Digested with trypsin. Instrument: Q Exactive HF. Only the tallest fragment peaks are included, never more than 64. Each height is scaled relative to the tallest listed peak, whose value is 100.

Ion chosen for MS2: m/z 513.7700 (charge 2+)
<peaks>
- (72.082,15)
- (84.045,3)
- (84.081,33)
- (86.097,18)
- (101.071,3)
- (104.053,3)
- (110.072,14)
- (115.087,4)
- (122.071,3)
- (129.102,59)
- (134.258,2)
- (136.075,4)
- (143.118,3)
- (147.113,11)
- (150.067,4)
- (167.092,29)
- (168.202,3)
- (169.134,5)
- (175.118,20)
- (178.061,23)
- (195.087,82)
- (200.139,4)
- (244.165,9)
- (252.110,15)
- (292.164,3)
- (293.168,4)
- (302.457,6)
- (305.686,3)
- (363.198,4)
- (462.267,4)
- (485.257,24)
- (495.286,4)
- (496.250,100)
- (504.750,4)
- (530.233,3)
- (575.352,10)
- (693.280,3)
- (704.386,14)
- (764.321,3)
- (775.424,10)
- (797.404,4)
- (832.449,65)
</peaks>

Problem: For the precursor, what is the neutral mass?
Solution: Mass (neutral) 1025.525 Da, computed as (m/z − 1.00728) × 2.

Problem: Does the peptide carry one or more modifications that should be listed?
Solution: No, none to report.

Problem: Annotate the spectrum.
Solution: 175.12 y1 | 363.20 y3 | 462.27 y4 | 575.35 y5 | 704.39 y6 | 775.42 y7 | 832.45 y8 | 485.26 y9++ | 195.09 b2 | 252.11 b3 | 167.09 a2 | 72.08 immonium V | 84.05 immonium E-H2O | 86.10 immonium L/I | 110.07 immonium H

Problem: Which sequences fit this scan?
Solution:
#1 GHGAELVSTR (confidence 99%)

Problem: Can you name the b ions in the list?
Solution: b2 and b3.

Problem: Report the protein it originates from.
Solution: RNA-binding protein 8A (100115053, A0A7M7LM79), residues 37 to 46.